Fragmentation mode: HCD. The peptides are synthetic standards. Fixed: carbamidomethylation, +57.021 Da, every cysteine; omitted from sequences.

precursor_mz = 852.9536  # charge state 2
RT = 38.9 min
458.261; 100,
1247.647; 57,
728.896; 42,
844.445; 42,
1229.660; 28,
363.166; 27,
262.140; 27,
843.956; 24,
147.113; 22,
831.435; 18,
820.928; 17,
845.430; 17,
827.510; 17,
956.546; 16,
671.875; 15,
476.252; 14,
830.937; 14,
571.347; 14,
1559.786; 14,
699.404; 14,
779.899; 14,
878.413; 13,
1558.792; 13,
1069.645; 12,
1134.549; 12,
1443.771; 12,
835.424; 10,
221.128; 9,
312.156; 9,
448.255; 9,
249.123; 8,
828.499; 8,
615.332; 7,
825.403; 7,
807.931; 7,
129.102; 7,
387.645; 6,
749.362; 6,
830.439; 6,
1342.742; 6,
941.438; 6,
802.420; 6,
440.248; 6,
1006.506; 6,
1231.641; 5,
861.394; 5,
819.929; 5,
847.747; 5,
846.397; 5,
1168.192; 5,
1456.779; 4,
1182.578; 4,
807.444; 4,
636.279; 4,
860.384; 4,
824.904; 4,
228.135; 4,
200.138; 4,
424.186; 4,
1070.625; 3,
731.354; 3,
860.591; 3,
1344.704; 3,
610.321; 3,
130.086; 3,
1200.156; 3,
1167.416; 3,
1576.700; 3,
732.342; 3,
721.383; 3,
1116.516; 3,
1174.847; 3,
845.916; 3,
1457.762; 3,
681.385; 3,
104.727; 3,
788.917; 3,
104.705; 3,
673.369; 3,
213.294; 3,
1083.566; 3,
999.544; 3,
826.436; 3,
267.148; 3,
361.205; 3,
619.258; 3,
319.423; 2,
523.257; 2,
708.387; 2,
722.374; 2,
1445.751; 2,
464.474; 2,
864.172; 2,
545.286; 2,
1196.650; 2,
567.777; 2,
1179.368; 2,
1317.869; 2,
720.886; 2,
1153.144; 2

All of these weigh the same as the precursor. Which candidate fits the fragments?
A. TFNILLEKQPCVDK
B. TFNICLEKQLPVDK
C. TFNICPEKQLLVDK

Choose B, TFNICLEKQLPVDK. Matched b and y ions per candidate: 18 for A, 30 for B and 20 for C.

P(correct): 0.99
Annotated peaks: 129.102 [y1-H2O], 130.086 [y1-NH3], 147.113 [y1], 200.138 [internal-NI-CO], 221.128 [a2], 228.135 [internal-NI], 249.123 [b2], 262.140 [y2], 312.156 [internal-PVD], 361.205 [y3], 363.166 [b3], 440.248 [y4-H2O], 448.255 [a4], 458.261 [y4], 476.252 [b4], 567.777 [b9^2], 571.347 [y5], 615.332 [y10^2], 619.258 [b5-NH3], 636.279 [b5], 671.875 [y11^2], 681.385 [y6-H2O], 699.404 [y6], 728.896 [y12^2], 731.354 [b6-H2O], 732.342 [b6-NH3], 749.362 [b6], 779.899 [b13^2], 802.420 [y13^2], 827.510 [y7], 843.956 [precursor-H2O^2], 844.445 [precursor-NH3^2], 860.384 [b7-H2O], 861.394 [b7-NH3], 878.413 [b7], 956.546 [y8], 1006.506 [b8], 1069.645 [y9], 1134.549 [b9], 1229.660 [y10], 1247.647 [b10], 1342.742 [y11], 1344.704 [b11], 1443.771 [b12], 1456.779 [y12], 1558.792 [b13], 1559.786 [b13 13C]